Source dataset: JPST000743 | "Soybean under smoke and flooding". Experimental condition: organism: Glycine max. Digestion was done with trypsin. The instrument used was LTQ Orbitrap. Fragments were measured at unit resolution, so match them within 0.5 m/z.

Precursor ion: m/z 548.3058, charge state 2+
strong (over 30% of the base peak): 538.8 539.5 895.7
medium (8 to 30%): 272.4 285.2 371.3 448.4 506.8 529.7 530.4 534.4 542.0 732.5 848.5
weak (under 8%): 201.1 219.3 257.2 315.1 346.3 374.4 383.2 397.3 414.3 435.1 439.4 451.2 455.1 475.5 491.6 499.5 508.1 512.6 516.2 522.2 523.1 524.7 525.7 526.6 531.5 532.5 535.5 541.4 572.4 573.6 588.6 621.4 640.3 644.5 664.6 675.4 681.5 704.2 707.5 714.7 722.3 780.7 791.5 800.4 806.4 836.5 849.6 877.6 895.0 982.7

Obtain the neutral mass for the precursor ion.
1094.597 Da, i.e. (m/z − 1.00728) × 2.

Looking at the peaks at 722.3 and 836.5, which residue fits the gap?
For a gap of 114.2, the match is asparagine (N), with residue mass 114.0.

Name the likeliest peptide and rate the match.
{"LSYGSITNLK": "almost certain"}

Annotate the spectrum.
374.4 y3 | 475.5 y4 | 588.6 y5 | 675.4 y6 | 732.5 y7 | 895.7 y8 | 448.4 y8 2+ | 982.7 y9 | 201.1 b2 | 621.4 b6 | 722.3 b7 | 836.5 b8 | 877.6 y8-H2O | 346.3 b3-H2O | 539.5 p-H2O 2+

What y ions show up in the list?
y3, y4, y5, y6, y7, y8 and y9.

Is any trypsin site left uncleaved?
Zero.

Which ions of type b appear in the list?
b2, b6, b7 and b8.

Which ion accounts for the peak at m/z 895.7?
The ion y8 accounts for m/z 895.7: the last 8 residues (YGSITNLK), charge 1+.